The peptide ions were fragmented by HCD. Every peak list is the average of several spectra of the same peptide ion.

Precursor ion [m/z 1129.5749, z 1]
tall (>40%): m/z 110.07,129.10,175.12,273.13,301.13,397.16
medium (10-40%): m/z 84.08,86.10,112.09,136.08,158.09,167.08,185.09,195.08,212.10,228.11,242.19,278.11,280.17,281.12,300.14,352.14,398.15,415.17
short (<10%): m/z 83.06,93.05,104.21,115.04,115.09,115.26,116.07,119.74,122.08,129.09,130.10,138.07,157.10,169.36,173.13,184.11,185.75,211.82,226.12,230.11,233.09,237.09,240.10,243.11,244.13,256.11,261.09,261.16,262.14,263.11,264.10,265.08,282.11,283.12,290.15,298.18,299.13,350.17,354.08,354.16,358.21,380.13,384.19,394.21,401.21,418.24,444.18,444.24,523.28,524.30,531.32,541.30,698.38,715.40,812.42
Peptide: HYNPSLKDR (near certain, 99%)
Chemical formula: C49H76N16O15
Monoisotopic mass: 1128.5676 Da
Intensity explained: 45%
Bonds covered: 6 of 8
Residues the ladder does not order: H1-Y2, P4-S5
Interpreted peaks: {"84.08": "K-NH3 immonium", "86.10": "L/I immonium", "110.07": "H immonium", "112.09": "R-NH3 immonium", "136.08": "Y immonium", "175.12": "y1", "273.13": "a2", "280.17": "int(PSL-H2O)", "281.12": "int(NPS-H2O)", "290.15": "y2", "298.18": "int(PSL)", "299.13": "int(NPS)", "301.13": "b2", "415.17": "b3", "418.24": "y3", "444.24": "int(SLKD)", "531.32": "y4", "541.30": "int(PSLKD)", "698.38": "y6-NH3", "715.40": "y6", "812.42": "y7-NH3"}